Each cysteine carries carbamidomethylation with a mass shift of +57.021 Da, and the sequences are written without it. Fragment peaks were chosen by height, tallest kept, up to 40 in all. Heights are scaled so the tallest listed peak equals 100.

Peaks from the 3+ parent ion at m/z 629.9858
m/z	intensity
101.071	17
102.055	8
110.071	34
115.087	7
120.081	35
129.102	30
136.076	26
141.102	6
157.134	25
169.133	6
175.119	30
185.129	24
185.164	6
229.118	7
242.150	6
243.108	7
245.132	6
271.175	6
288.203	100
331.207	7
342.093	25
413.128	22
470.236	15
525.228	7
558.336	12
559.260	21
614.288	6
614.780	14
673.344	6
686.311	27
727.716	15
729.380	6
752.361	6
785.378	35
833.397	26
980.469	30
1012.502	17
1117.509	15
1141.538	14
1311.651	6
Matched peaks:
| m/z | ion |
|---|---|
| 102.055 | immonium E |
| 110.071 | immonium H |
| 120.081 | immonium F |
| 129.102 | y1-H2O |
| 157.134 | a2 |
| 185.129 | b2 |
| 470.236 | y4 |
| 686.311 | y6 |
| 785.378 | y7 |
| 1012.502 | y9 |
| 1141.538 | y10 |
| 1311.651 | y12 |
Top hit: LATSGFAVENIVSEHGEK, probability 90%
Modified residues: none
Formula: C82H130N22O29
Matched intensity: 38%
Cleavages seen: 7 of 17
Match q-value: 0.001
Order not fixed by the main ion series: L1-A2, T3-F6, A7-V8, N10-I11, S13-E14, H15-K18

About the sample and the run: The digest was prepared with trypsin. Instrument used: Q Exactive.